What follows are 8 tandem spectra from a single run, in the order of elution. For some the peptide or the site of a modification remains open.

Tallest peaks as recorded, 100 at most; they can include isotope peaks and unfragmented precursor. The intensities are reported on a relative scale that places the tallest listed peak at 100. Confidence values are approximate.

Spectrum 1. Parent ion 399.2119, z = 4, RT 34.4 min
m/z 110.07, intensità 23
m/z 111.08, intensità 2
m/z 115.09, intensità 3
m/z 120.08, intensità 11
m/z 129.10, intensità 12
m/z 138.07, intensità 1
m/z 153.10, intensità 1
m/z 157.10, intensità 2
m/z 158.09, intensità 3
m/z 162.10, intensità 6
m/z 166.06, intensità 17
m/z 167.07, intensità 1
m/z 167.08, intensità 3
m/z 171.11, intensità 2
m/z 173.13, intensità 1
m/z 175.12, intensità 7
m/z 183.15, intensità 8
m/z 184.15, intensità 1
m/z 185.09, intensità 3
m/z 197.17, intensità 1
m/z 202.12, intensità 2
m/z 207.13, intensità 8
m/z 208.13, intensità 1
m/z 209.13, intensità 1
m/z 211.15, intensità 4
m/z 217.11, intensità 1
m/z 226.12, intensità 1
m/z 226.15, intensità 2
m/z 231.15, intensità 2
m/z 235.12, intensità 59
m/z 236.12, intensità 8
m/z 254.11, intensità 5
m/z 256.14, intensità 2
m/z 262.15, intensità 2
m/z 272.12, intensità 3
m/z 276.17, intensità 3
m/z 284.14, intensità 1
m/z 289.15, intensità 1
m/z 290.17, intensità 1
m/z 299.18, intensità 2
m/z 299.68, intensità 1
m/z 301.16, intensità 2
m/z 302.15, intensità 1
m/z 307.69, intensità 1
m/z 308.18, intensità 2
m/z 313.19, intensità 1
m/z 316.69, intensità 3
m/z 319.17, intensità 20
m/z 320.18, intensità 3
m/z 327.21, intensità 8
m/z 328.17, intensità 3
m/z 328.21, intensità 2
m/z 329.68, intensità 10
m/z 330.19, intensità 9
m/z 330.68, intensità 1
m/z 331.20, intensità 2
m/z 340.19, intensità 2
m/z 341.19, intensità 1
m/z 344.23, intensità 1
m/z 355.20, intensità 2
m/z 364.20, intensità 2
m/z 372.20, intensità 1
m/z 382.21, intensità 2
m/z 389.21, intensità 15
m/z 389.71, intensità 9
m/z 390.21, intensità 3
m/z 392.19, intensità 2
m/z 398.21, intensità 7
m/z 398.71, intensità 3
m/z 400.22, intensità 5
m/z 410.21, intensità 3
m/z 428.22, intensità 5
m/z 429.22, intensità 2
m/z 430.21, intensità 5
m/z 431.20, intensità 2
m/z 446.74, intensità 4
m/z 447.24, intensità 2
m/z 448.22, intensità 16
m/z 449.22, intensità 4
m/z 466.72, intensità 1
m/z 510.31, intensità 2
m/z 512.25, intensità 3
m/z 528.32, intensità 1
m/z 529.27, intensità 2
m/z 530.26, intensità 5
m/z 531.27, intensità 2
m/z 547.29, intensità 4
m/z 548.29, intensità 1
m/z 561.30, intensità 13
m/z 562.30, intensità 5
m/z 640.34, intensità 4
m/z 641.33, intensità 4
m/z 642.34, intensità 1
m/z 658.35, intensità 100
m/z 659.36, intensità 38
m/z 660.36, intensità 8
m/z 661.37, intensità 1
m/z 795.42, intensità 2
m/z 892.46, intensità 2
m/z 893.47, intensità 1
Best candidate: (ac)-FKPSSLPHPLEGSR
P(correct): 0.90
Calculated monoisotopic mass: 1592.8311 Da
Precursor error: -7.9 ppm
From protein: Opioid growth factor receptor (OGFR, Q9NZT2)
Residues: 295-308
Protein's organism: Homo sapiens
Explained peaks: immonium H 110.07; immonium H 13C 111.08; immonium F 120.08; int. PS-CO 157.10; y1-NH3 158.09; int. PS-H2O 167.08; y1 175.12; int. LP-CO 183.15; int. LP-CO 13C 184.15; int. PS 185.09; int. PH-CO 207.13; int. PH-CO 13C 208.13; int. LP 211.15; int. KP 226.15; int. PH 235.12; int. PH 13C 236.12; int. PSS-H2O 254.11; y2 262.15; int. PSS 272.12; y3-H2O 301.16; y3-NH3 302.15; int. KPS 313.19; y3 319.17; y3 13C 320.18; y6 2+ 329.68; int. PLE 340.19; y7-H2O 2+ 389.21; y7-H2O 2+ 13C 389.71; y7-H2O 2+ 13C2 390.21; int. KPSS 400.22; y4-H2O 430.21; y8 2+ 446.74; y8 2+ 13C 447.24; y4 448.22; y4 13C 449.22; y5 561.30; y5 13C 562.30; y6-H2O 640.34; y6-NH3 641.33; y6-NH3 13C 642.34; y6 658.35; y6 13C 659.36; y6 13C2 660.36; y6 13C3 661.37; y7 795.42; y8 892.46; y8 13C 893.47

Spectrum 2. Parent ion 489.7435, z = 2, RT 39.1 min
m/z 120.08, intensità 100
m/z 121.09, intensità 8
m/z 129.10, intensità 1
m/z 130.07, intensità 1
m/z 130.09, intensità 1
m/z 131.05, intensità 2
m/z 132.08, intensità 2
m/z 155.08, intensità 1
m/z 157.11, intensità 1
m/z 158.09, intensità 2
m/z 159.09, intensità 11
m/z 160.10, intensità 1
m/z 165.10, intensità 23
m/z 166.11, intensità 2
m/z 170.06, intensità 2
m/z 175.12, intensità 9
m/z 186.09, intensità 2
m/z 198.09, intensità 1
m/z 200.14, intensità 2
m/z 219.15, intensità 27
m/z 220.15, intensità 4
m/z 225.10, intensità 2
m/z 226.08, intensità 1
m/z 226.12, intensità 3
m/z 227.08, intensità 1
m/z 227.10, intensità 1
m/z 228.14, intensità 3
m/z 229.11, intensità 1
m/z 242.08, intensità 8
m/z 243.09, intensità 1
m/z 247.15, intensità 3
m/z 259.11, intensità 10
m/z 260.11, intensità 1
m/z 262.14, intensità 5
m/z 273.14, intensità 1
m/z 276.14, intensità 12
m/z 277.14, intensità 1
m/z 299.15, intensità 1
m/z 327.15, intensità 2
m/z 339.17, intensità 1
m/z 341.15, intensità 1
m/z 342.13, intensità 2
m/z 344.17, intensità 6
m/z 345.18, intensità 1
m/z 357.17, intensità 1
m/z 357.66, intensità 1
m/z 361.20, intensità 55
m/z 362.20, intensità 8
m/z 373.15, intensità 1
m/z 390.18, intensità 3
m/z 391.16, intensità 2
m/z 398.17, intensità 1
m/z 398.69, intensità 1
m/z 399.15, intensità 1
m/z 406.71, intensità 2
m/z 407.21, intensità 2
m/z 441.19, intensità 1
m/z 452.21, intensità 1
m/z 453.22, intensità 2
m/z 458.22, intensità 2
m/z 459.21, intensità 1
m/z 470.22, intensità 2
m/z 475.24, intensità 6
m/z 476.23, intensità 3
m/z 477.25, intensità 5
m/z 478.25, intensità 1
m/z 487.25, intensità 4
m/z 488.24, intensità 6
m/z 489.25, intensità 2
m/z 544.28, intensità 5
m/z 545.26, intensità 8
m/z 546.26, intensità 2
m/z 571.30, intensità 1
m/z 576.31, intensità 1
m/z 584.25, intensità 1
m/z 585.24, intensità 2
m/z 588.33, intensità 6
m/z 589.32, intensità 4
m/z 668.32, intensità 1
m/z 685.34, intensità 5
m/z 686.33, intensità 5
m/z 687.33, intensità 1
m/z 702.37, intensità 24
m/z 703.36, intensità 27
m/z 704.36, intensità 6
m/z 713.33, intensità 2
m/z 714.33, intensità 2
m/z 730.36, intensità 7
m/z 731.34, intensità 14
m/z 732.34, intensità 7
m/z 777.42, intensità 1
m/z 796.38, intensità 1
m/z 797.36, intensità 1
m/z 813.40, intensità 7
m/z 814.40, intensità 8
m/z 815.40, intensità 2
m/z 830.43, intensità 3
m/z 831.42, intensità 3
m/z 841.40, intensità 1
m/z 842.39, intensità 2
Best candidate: FQN(deam)LNWR
P(correct): 0.95
Calculated monoisotopic mass: 977.4719 Da
Precursor error: +0.5 ppm
From protein: Opioid growth factor receptor (OGFR, Q9NZT2)
Residues: 200-206
Protein's organism: Homo sapiens
Explained peaks: immonium F 120.08; immonium F 13C 121.09; y1-H2O 157.11; y1-NH3 158.09; immonium W 159.09; immonium W 13C 160.10; y1 175.12; int. LN-CO 200.14; int. LN 228.14; b2-NH3 259.11; b2-NH3 13C 260.11; b2 276.14; b2 13C 277.14; y2-NH3 344.17; y2-NH3 13C 345.18; y2 361.20; y2 13C 362.20; b3-H2O 373.15; b3 391.16; y3-NH3 458.22; y3 475.24; y4-NH3 571.30; y4 588.33; y5-NH3 686.33; y5-NH3 13C 687.33; y5 703.36; y5 13C 704.36; y6-NH3 814.40; y6-NH3 13C 815.40; y6 831.42

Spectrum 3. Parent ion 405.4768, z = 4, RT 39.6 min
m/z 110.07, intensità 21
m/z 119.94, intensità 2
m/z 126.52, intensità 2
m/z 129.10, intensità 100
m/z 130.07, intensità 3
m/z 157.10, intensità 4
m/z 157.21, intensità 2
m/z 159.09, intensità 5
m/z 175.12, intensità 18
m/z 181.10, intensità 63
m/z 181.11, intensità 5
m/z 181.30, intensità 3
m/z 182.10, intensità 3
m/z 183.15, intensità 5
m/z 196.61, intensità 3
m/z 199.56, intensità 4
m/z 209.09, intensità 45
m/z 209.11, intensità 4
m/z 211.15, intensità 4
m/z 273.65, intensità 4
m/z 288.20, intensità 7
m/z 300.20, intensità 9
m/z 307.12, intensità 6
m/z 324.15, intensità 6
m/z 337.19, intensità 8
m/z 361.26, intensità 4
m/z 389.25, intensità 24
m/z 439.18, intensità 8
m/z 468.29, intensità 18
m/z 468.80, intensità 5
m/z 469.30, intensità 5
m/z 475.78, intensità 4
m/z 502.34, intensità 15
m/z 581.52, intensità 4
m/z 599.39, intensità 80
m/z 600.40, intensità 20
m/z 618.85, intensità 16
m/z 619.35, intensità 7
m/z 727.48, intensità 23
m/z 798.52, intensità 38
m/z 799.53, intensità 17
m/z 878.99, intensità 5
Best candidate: EPGVN(deam)WHAKPLTLR
P(correct): 0.80
Close rivals: EPGVNWHAKPLTLR at M+1 (confidence 0.05)
A deamidated peptide is hard to tell from a heavier isotope of the unmodified one.
From protein: Opioid growth factor receptor (OGFR, Q9NZT2)
Residues: 139-152
Protein's organism: Homo sapiens
Explained peaks for the first candidate: immonium H 110.07; int. GV-CO 129.10; int. GV 157.10; immonium W 159.09; y1 175.12; int. PL-CO 183.15; b2-H2O 209.09; int. PL 211.15; y2 288.20; y5 2+ 300.20; int. WH 324.15; y3 389.25; int. N(deam)WH 439.18; y8 2+ 468.29; y4 502.34; y5 599.39; y5 13C 600.40; y10 2+ 618.85; y10 2+ 13C 619.35; y6 727.48; y7 798.52; y7 13C 799.53

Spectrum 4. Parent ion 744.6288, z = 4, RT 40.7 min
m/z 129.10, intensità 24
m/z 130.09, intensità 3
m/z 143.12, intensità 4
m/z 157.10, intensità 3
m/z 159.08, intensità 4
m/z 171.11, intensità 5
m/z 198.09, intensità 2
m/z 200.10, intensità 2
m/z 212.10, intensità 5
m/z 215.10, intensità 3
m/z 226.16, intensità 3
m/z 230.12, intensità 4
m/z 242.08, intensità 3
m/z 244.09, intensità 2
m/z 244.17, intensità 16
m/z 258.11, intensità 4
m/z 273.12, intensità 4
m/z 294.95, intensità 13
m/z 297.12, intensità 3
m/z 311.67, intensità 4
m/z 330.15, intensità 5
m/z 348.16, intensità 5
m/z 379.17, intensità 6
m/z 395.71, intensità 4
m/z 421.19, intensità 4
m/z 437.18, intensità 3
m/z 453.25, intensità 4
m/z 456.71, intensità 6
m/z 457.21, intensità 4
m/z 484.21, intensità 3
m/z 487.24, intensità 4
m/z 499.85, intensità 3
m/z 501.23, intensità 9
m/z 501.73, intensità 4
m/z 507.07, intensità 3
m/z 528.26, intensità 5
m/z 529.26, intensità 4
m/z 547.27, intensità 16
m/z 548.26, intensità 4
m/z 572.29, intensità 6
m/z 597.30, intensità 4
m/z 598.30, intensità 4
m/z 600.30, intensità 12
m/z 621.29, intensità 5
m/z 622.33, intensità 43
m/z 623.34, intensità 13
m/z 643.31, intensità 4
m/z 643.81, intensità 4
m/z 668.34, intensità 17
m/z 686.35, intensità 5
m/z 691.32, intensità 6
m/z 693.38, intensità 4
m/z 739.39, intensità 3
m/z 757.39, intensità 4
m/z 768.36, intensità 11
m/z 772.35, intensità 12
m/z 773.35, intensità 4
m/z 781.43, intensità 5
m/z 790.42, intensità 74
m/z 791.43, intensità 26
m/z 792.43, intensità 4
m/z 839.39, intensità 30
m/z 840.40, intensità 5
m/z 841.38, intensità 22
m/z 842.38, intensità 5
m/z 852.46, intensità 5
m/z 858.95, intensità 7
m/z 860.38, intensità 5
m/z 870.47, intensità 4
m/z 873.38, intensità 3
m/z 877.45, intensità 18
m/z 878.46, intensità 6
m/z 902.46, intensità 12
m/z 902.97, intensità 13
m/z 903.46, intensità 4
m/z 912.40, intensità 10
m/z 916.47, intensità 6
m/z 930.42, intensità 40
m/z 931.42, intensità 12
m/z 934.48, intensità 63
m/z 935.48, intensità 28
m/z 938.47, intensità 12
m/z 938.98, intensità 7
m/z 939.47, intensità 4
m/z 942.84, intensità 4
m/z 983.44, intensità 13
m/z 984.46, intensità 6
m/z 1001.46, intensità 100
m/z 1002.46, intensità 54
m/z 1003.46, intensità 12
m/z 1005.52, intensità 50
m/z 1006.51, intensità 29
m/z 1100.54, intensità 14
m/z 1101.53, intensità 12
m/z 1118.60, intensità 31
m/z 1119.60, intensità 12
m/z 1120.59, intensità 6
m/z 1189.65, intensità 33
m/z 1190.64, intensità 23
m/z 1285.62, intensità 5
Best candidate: KVDEGAGDSAAVASGGAQTLALAGSPAPSGHPK at M+1
P(correct): 0.90
Calculated monoisotopic mass: 2973.4792 Da
From protein: Opioid growth factor receptor (OGFR, Q9NZT2)
Residues: 460-492
Protein's organism: Homo sapiens
Explained peaks: y1-H2O 129.10; y1-NH3 130.09; int. AV-CO 143.12; int. SA 159.08; int. AV 171.11; int. AQ 200.10; int. QT-H2O 212.10; int. VD 215.10; y2-H2O 226.16; int. QT 230.12; int. AGD 244.09; y2 244.17; int. EGA 258.11; int. ASGG 273.12; y6 2+ 311.67; int. PSGH 379.17; y8 2+ 395.71; b9-H2O 2+ 421.19; b10-H2O 2+ 456.71; b10-H2O 2+ 13C 457.21; b11 2+ 501.23; b11 2+ 13C 501.73; int. PAPSGH 547.27; b6 600.30; b14-NH3 2+ 621.29; y6 622.33; y6 13C 623.34; y7 693.38; b8 772.35; b8 13C 773.35; y8 790.42; y8 13C 791.43; y8 13C2 792.43; b9-H2O 841.38; b9-H2O 13C 842.38; y19 2+ 858.95; y9 877.45; y9 13C 878.46; y20 2+ 902.46; y20 2+ 13C 902.97; b10-H2O 912.40; y10-H2O 916.47; b10 930.42; b10 13C 931.42; y10 934.48; y10 13C 935.48; b11-H2O 983.44; b11-H2O 13C 984.46; b11 1001.46; b11 13C 1002.46; b11 13C2 1003.46; y11 1005.52; y11 13C 1006.51; b12 1100.54; y12 1118.60; y12 13C 1119.60; y13 1189.65

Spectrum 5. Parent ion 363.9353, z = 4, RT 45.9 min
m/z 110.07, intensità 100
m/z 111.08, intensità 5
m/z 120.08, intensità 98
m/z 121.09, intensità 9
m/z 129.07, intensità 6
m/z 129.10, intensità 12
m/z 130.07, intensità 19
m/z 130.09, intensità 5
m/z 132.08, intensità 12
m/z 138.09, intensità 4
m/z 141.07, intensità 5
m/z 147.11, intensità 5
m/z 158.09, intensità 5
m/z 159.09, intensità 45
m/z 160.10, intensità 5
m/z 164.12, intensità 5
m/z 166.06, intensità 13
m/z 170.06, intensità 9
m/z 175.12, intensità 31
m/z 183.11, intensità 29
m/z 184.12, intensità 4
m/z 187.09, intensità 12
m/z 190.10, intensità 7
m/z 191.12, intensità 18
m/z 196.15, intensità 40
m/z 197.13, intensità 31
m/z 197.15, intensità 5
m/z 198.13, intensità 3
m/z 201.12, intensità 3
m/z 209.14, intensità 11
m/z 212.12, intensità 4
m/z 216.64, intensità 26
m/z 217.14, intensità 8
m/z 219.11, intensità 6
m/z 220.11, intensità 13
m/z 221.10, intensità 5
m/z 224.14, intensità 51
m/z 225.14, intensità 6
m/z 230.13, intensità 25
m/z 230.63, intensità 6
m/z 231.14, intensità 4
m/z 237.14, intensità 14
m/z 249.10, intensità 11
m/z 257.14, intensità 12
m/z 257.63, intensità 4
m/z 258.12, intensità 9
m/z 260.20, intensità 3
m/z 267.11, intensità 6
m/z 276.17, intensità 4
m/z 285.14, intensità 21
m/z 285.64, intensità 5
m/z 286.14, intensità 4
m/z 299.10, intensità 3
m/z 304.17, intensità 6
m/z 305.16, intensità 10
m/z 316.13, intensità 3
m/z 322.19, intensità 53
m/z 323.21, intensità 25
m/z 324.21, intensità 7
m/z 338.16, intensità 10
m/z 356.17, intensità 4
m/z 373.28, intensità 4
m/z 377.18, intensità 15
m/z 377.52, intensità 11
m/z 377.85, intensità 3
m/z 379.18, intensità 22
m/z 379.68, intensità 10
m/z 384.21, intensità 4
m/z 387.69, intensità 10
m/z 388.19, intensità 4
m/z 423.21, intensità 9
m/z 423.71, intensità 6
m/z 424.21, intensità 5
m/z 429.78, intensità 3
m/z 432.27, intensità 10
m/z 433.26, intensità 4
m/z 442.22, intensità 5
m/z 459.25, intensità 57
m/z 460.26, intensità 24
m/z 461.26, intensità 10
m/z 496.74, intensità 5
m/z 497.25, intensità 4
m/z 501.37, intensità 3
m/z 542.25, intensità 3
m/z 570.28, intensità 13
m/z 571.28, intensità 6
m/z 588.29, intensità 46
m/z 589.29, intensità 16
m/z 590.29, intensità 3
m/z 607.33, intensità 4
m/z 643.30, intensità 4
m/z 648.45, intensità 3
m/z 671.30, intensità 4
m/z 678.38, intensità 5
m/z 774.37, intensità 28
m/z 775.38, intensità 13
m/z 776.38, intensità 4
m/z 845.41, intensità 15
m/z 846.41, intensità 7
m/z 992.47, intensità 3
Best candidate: (pyro)-QLVHFAWEHFR
P(correct): 0.99
Calculated monoisotopic mass: 1451.7099 Da
Precursor error: +1.5 ppm
From protein: Opioid growth factor receptor (OGFR, Q9NZT2)
Residues: 269-279
Protein's organism: Homo sapiens
Explained peaks: immonium H 110.07; immonium H 13C 111.08; immonium F 120.08; immonium F 13C 121.09; y1-NH3 158.09; immonium W 159.09; immonium W 13C 160.10; y1 175.12; int. FA-CO 191.12; a2 197.13; a2 13C 198.13; int. VH-CO 209.14; int. FA 219.11; y3 2+ 230.13; int. VH 237.14; int. EH-H2O 249.10; int. HF-CO 257.14; int. AW 258.12; int. EH 267.11; int. HF 285.14; y4-H2O 2+ 285.64; int. HF 13C 286.14; y2-NH3 305.16; int. WE 316.13; y2 322.19; int. HFA 356.17; y8 3+ 377.18; y8 3+ 13C 377.52; y8 3+ 13C2 377.85; y5-NH3 2+ 379.18; y5-NH3 2+ 13C 379.68; int. VHF 384.21; y5 2+ 387.69; y5 2+ 13C 388.19; y6 2+ 423.21; y6 2+ 13C 423.71; y6 2+ 13C2 424.21; y3-NH3 442.22; y3 459.25; y7 2+ 496.74; y7 2+ 13C 497.25; int. HFAW 542.25; y4-H2O 570.28; y4-H2O 13C 571.28; y4 588.29; y4 13C 589.29; y5 774.37; y5 13C 775.38; y5 13C2 776.38; y6 845.41; y6 13C 846.41; y7 992.47

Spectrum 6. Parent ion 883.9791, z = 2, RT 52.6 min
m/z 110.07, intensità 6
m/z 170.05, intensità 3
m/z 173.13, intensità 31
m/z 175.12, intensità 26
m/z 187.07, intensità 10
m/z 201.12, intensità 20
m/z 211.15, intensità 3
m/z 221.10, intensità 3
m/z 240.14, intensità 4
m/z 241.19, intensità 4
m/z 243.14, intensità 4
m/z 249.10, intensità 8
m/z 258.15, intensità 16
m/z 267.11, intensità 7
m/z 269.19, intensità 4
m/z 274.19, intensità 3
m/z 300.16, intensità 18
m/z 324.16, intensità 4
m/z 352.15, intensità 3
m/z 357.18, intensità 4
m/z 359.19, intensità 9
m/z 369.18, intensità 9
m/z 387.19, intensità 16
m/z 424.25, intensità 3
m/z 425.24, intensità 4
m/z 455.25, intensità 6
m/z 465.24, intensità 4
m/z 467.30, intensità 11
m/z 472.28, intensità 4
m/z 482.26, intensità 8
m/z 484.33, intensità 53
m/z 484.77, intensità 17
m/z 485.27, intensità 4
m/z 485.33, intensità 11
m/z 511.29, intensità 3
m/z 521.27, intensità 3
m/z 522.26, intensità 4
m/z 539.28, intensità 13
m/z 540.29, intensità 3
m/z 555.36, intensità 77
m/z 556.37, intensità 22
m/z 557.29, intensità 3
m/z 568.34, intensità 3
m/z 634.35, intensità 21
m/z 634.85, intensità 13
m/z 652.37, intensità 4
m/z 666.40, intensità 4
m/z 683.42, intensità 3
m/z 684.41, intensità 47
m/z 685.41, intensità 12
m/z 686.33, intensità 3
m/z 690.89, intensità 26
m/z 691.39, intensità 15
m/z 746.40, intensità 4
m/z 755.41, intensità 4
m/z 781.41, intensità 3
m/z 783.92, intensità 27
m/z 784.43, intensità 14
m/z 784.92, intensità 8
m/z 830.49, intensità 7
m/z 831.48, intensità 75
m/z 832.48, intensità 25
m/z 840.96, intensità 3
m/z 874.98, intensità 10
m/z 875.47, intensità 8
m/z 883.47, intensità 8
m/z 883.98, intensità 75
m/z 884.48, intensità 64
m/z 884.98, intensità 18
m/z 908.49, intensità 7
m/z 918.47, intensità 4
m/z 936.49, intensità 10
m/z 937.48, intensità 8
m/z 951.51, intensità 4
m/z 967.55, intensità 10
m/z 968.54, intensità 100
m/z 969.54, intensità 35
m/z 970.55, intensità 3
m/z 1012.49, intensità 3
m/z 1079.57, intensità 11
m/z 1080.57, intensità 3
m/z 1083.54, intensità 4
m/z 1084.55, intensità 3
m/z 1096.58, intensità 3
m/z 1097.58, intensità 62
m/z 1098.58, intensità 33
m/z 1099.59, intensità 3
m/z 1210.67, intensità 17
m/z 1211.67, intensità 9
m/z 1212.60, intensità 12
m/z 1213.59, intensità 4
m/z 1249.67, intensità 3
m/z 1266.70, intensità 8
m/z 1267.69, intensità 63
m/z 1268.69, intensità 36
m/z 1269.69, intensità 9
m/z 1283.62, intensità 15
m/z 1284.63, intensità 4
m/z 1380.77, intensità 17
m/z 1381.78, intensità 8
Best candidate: SLGELGLEHFQ(deam)APLVR
P(correct): 0.99
Calculated monoisotopic mass: 1765.9363 Da
Precursor error: +4.2 ppm
From protein: Opioid growth factor receptor (OGFR, Q9NZT2)
Residues: 219-234
Protein's organism: Homo sapiens
Explained peaks: immonium H 110.07; a2 173.13; y1 175.12; int. GE 187.07; b2 201.12; int. PL 211.15; b3-H2O 240.14; int. EL 243.14; int. EH-H2O 249.10; b3 258.15; int. EH 267.11; y2 274.19; int. LGE 300.16; int. GELG 357.18; a4 359.19; b4-H2O 369.18; b4 387.19; y4-NH3 467.30; b5-H2O 482.26; y4 484.33; y8 2+ 484.77; y8 2+ 13C 485.27; y4 13C 485.33; b6-H2O 539.28; b6-H2O 13C 540.29; y5 555.36; y5 13C 556.37; b6 557.29; y11 2+ 634.35; y11 2+ 13C 634.85; b7-H2O 652.37; y6 684.41; y6 13C 685.41; y12 2+ 690.89; y12 2+ 13C 691.39; y13-H2O 2+ 746.40; y13 2+ 755.41; b8-H2O 781.41; y14 2+ 783.92; y7 831.48; y7 13C 832.48; p-H2O 2+ 874.98; p-H2O 2+ 13C 875.47; p 2+ 883.98; p 2+ 13C 884.48; p 2+ 13C2 884.98; a9 908.49; b9-H2O 918.47; b9 936.49; b9 13C 937.48; y8-NH3 951.51; y8 968.54; y8 13C 969.54; y8 13C2 970.55; y9-H2O 1079.57; y9-H2O 13C 1080.57; b10 1083.54; b10 13C 1084.55; y9 1097.58; y9 13C 1098.58; y9 13C2 1099.59; y10 1210.67; y10 13C 1211.67; b11 1212.60; y11-H2O 1249.67; y11 1267.69; y11 13C 1268.69; y11 13C2 1269.69; b12 1283.62; b12 13C 1284.63; y12 1380.77; y12 13C 1381.78

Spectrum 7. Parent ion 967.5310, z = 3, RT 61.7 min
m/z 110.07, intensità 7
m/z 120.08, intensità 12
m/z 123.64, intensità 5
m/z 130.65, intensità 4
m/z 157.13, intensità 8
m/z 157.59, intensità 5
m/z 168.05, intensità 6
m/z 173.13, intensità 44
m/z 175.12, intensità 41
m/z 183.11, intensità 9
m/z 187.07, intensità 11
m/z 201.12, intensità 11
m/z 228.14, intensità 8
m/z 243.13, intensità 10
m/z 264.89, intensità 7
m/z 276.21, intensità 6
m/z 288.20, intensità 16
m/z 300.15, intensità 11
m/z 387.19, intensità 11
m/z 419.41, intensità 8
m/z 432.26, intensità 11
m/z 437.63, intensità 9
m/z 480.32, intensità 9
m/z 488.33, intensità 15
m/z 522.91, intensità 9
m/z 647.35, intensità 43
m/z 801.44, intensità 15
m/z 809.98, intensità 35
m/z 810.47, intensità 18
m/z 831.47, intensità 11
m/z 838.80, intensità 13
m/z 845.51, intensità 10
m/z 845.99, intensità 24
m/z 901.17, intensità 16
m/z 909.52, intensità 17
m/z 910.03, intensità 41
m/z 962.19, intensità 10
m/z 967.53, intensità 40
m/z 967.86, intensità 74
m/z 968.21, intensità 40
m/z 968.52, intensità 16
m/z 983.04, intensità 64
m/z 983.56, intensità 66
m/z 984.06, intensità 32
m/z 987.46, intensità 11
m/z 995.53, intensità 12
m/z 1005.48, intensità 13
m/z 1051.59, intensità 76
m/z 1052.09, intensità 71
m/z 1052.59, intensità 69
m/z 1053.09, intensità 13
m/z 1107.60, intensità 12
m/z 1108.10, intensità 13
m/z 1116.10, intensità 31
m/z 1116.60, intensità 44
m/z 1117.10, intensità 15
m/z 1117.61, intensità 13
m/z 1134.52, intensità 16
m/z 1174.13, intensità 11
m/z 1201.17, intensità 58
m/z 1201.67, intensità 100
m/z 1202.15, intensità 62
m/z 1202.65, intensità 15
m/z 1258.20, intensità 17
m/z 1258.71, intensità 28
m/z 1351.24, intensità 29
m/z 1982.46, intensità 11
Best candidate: SLGELGLEHFQAPLVRFFLEETLVR
P(correct): 0.90
Calculated monoisotopic mass: 2899.5596 Da
Precursor error: +4.0 ppm
From protein: Opioid growth factor receptor (OGFR, Q9NZT2)
Residues: 219-243
Protein's organism: Homo sapiens
Explained peaks: immonium H 110.07; immonium F 120.08; a2 173.13; y1 175.12; b2-H2O 183.11; int. GE 187.07; b2 201.12; int. EL 243.13; int. LGE 300.15; b4 387.19; y4 488.33; y13-NH3 2+ 801.44; y13 2+ 809.98; y14 2+ 845.51; y15 2+ 909.52; p 3+ 967.53; p 3+ 13C 967.86; y16 2+ 983.04; y17 2+ 1051.59; y17 2+ 13C 1052.09; y17 2+ 13C2 1052.59; y17 2+ 13C3 1053.09; y18-NH3 2+ 1107.60; y18-NH3 2+ 13C 1108.10; y18 2+ 1116.10; y18 2+ 13C 1116.60; y18 2+ 13C2 1117.10; y18 2+ 13C3 1117.61; y20 2+ 1201.17; y20 2+ 13C 1201.67

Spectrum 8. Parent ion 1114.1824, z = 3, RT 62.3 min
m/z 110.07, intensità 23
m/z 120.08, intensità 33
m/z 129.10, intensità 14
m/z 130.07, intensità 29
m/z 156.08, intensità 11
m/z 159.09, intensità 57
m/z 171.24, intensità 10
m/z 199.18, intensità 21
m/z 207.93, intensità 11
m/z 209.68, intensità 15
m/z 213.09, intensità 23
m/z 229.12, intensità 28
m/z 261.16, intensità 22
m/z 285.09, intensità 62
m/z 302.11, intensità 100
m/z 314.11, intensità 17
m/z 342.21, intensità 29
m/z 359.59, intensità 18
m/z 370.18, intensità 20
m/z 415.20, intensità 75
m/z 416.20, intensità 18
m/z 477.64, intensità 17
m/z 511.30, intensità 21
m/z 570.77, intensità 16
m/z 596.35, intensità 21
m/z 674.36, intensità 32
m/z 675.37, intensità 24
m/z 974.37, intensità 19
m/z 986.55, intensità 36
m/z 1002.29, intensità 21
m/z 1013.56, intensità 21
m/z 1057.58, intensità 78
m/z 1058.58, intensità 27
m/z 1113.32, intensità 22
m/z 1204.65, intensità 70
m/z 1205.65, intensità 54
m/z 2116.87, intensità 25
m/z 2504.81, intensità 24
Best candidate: WDLLLEEIDC(cam)TEEEMMVFAALQYHINK
P(correct): 0.90
Calculated monoisotopic mass: 3339.5502 Da
Precursor error: -7.4 ppm
From protein: Fermitin family homolog 3 (FERMT3, Q86UX7)
Residues: 277-303
Protein's organism: Homo sapiens
Explained peaks: immonium H 110.07; immonium F 120.08; y1-H2O 129.10; immonium W 159.09; int. DL 229.12; y2 261.16; b2 302.11; int. DLL 342.21; b3 415.20; y4 511.30; y5 674.36; y5 13C 675.37; y8 986.55; y9 1057.58; y9 13C 1058.58; y10 1204.65; y10 13C 1205.65

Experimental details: Species sampled: Homo sapiens. Digestion was done with trypsin. MS2 fragmentation method: HCD.